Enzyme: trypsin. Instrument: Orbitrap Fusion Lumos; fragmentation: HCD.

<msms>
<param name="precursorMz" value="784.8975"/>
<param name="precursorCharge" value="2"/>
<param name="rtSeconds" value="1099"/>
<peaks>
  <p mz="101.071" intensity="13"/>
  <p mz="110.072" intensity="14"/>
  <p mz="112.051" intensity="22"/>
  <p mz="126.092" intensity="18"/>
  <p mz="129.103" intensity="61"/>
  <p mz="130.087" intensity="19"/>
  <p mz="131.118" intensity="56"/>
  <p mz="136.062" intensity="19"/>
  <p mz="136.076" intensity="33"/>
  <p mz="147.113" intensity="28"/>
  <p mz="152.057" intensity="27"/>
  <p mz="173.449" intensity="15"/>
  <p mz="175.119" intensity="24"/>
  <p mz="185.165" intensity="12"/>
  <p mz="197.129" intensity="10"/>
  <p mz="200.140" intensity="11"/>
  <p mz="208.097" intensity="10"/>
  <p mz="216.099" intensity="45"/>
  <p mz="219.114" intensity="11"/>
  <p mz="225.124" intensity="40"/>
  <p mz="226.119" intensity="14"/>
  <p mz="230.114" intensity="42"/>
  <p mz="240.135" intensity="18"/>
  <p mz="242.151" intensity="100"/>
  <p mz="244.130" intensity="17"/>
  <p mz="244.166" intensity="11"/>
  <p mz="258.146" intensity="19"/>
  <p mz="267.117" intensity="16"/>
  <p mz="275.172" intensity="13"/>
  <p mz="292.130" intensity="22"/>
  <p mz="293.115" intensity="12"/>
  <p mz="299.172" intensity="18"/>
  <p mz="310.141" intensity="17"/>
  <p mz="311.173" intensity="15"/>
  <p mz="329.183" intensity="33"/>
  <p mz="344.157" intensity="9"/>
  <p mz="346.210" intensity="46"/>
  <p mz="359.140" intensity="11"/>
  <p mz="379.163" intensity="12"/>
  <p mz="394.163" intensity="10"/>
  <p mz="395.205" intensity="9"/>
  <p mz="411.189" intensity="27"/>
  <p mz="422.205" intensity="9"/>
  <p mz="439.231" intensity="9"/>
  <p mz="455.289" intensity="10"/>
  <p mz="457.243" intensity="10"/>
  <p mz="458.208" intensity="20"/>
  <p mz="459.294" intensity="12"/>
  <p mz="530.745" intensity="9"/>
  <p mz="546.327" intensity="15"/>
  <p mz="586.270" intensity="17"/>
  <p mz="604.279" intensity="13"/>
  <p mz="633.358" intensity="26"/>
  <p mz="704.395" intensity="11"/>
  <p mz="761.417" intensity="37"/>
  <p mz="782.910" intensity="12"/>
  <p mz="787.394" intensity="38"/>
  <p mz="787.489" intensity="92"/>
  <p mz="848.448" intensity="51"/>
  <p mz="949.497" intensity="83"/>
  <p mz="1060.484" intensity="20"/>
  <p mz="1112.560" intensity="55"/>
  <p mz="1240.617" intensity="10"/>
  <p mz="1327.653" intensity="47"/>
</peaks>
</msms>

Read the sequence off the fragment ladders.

The uncharged mass of the precursor at m/z 784.8975 (2+) is 1567.780 Da.

Starting from water plus a proton (19.018), the y series reads from the C-terminus:
y1 147.113: +128.095 = K
y2 275.172: +128.059 = Q
y3 346.210: +71.038 = A
y4 459.294: +113.084 = L/I
y5 546.327: +87.033 = S
y6 633.358: +87.031 = S
y7 704.395: +71.037 = A
y8 761.417: +57.022 = G
y9 848.448: +87.031 = S
y10 949.497: +101.049 = T
y11 1112.560: +163.063 = Y
y12 1240.617: +128.057 = Q
y13 1327.653: +87.036 = S
Delta mass, final y ion to intact peptide (MH+): 241.13 = maybe L/I + Q; order not shown

For the b series, read from the N-terminus and start from a proton (1.007):
b2 242.151: +241.144 = maybe L/I + Q; order not shown
b3 329.183: +87.032 = S
b4 457.243: +128.060 = Q

The steps fix {241.144}SQYTSGASSLAQK, where a mass stands for residues that they leave open. Mass does not tell L from I, so L stands for either.

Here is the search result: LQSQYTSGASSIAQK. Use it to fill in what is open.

- LQ: calculated 241.143, observed 241.144
The whole peptide comes to 1567.784 Da, against 1567.780 measured.

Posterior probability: 0.99
Identified fragments: y1 = 147.11, y2 = 275.17, y3 = 346.21, y4 = 459.29, y5 = 546.33, y6 = 633.36, y7 = 704.40, y8 = 761.42, y9 = 848.45, y10 = 949.50, y11 = 1112.56, y12 = 1240.62, y13 = 1327.65, b2 = 242.15, b3 = 329.18, b4 = 457.24, y1-H2O = 129.10, y1-NH3 = 130.09, y2-NH3 = 258.15, b2-NH3 = 225.12, b3-H2O = 311.17, b4-H2O = 439.23, int(QS) = 216.10, int(QY) = 292.13, int(QSQ) = 344.16, int(SQY) = 379.16, imm Q = 101.07, imm Y = 136.08